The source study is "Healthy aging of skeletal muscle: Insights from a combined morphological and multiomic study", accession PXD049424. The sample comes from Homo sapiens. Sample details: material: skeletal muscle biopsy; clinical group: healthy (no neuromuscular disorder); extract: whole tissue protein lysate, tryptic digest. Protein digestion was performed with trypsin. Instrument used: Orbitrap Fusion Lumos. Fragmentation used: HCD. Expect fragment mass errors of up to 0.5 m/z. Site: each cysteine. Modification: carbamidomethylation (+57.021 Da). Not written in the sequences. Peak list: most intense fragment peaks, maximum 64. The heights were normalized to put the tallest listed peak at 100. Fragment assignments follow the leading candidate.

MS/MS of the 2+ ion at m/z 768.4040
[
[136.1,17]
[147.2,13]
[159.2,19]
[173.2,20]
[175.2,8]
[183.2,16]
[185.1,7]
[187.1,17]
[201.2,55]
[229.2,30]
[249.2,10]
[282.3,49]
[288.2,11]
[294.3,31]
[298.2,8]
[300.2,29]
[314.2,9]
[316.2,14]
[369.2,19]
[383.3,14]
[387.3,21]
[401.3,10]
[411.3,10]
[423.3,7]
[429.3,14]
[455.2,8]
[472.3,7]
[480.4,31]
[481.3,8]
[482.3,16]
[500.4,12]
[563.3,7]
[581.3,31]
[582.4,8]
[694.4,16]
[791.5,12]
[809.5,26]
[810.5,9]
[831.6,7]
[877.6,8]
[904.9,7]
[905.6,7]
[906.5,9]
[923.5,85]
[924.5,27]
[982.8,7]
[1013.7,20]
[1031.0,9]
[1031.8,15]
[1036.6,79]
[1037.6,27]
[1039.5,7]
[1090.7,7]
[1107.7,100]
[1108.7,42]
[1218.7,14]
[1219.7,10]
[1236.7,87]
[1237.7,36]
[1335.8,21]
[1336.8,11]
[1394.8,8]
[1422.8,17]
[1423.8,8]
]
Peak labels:
147.2: y1
173.2: a2
183.2: b2-H2O
201.2: b2
282.3: b3-H2O
294.3: y2
300.2: b3
401.3: a4
411.3: b4-H2O
423.3: y3
429.3: b4
472.3: a5
480.4: y4
481.3: y4 M+1
482.3: b5-H2O
500.4: b5
563.3: y5-H2O
581.3: y5
582.4: y5 M+1
694.4: y6
791.5: y7-H2O
809.5: y7
810.5: y7 M+1
905.6: y8-H2O
906.5: y8-NH3
923.5: y8
924.5: y8 M+1
1036.6: y9
1037.6: y9 M+1
1039.5: b10-NH3
1090.7: y10-NH3
1107.7: y10
1108.7: y10 M+1
1218.7: y11-H2O
1236.7: y11
1237.7: y11 M+1
1335.8: y12
1336.8: y12 M+1
1422.8: y13
1423.8: y13 M+1
Candidate sequences:
#1 LSVEALNS(fo)LTGEFK (0.90)
Modifications: formylation on S8
Calculated mass: 1534.7879 Da
Precursor mass error: +3.6 ppm
Share of listed intensity explained: 77%
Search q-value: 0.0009
Protein: Creatine kinase M-type (CKM, P06732)
Observed mass: 1534.793 Da
Residues whose order the peaks leave open: none